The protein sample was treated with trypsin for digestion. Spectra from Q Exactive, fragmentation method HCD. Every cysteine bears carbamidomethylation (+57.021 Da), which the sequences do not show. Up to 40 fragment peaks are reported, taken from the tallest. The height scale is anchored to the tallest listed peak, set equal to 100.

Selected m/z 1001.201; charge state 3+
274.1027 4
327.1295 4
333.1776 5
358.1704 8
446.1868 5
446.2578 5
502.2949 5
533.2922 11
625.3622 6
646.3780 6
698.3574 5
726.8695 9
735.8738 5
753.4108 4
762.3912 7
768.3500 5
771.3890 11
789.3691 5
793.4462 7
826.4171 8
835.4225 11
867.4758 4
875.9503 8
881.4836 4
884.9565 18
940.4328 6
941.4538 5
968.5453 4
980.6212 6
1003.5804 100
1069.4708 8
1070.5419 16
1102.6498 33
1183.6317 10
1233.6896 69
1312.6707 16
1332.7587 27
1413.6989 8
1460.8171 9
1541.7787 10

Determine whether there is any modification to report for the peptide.
Negative.

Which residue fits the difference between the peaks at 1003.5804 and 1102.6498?
A gap of 99.0694 fits valine (V), residue mass 99.0684.

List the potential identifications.
1. GDTATGGTKPAILETGAQVMVPLFLSIGEK | 99%

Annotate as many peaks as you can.
333.1776 y3
446.2578 y4
533.2922 y5
646.3780 y6
793.4462 y7
1003.5804 y9
502.2949 y9 2+
1102.6498 y10
1233.6896 y11
1332.7587 y12
1460.8171 y13
274.1027 b3
446.1868 b5
789.3691 b9
1070.5419 b12
1183.6317 b13
1312.6707 b14
735.8738 b16 2+
1541.7787 b17
771.3890 b17 2+
835.4225 b18 2+
884.9565 b19 2+
327.1295 b4-H2O
940.4328 b11-NH3
698.3574 b15-H2O 2+
726.8695 b16-H2O 2+
762.3912 b17-H2O 2+
826.4171 b18-H2O 2+
875.9503 b19-H2O 2+
358.1704 internal TGAQ

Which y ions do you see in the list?
y3, y4, y5, y6, y7, y9, y10, y11, y12 and y13.